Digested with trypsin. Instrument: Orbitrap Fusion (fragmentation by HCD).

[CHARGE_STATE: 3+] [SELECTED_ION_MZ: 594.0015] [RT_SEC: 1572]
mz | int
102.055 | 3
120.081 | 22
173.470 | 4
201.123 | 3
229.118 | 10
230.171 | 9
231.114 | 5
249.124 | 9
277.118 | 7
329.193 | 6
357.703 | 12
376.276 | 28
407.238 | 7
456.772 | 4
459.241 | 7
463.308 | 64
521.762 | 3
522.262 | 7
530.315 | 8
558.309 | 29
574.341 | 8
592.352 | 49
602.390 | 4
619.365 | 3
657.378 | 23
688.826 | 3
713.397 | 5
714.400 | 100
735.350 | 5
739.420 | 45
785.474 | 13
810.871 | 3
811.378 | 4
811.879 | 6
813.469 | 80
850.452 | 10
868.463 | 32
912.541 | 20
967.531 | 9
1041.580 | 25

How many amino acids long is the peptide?
Its length is 12 residues.

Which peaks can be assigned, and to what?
{"376.276": "y1 +K[TMT6plex]", "463.308": "y2 +S", "592.352": "y3 +E", "739.420": "y4 +F", "868.463": "y5 +E", "967.531": "y6 +V", "459.241": "b2 +[TMT6plex]-DN", "558.309": "b3 +V", "657.378": "b4 +V", "714.400": "b5 +G", "813.469": "b6 +V", "912.541": "b7 +V", "1041.580": "b8 +E", "574.341": "y3-H2O", "850.452": "y5-H2O", "530.315": "a3", "785.474": "a6", "201.123": "int(VE-CO)", "229.118": "int(VE)", "249.124": "int(EF-CO)", "277.118": "int(EF)", "102.055": "immonium E", "120.081": "immonium F", "230.171": "tag ion"}

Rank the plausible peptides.
[TMT6plex]-DNVVGVVEFESK[TMT6plex] [0.99]